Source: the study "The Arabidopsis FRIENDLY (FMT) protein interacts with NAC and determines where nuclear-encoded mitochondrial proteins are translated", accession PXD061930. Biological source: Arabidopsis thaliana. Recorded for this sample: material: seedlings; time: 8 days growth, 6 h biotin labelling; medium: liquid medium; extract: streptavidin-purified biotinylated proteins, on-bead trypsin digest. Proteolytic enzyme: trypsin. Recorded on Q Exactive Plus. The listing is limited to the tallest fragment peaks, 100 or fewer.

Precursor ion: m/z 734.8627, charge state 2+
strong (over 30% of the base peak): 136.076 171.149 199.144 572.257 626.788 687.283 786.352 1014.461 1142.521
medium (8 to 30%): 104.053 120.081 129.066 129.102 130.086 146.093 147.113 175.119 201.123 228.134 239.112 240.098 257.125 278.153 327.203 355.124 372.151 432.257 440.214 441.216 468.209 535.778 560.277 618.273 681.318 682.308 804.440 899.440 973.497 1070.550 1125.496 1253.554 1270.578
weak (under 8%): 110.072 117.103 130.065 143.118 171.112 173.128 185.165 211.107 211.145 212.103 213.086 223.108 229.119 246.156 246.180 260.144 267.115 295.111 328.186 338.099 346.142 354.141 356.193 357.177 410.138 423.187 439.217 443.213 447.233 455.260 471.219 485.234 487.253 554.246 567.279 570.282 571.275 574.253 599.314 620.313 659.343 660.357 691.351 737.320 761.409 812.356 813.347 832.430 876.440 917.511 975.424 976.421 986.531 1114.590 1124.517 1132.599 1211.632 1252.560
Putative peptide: VVQQDIVDMYMK [0.99]
Chemical formula: C64H105N15O20S2 | Error: +0.5 ppm | Intensity explained: 65% | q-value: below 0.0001 | Stretches of unproven order: none
Peaks accounted for: a(2)+ = 171.149; y(6)+ = 786.352; y(10)-H2O++ = 626.788; y(5)+ = 687.283; y(8)+ = 1014.461; b(2)+ = 199.144; y(4)+ = 572.257; y(9)+ = 1142.521; immonium Y = 136.076; y(1)+ = 147.113; y(2)+ = 278.153; y(10)-NH3+ = 1253.554; y(9)-NH3+ = 1125.496; y(7)+ = 899.440; y(3)+ = 441.216; b(3)+ = 327.203; y(1)-H2O+ = 129.102; int(VQ) = 228.134; y(10)+ = 1270.578; int(QQ) = 257.125; int(DI-CO) = 201.123; y(1)-NH3+ = 130.086; immonium M = 104.053; int(QQD) = 372.151; y(9)-H2O+ = 1124.517; int(DIVD) = 443.213; int(DMY) = 410.138; y(10)-H2O+ = 1252.560; y(4)-H2O+ = 554.246; b(5)+ = 570.282; int(VQQD) = 471.219; int(QQDI) = 485.234; int(DIV) = 328.186; int(DI) = 229.119; int(VDM) = 346.142; int(QDI) = 357.177; int(MY) = 295.111; int(VQQ) = 356.193; y(2)-H2O+ = 260.144; int(MY-CO) = 267.115; b(4)+ = 455.260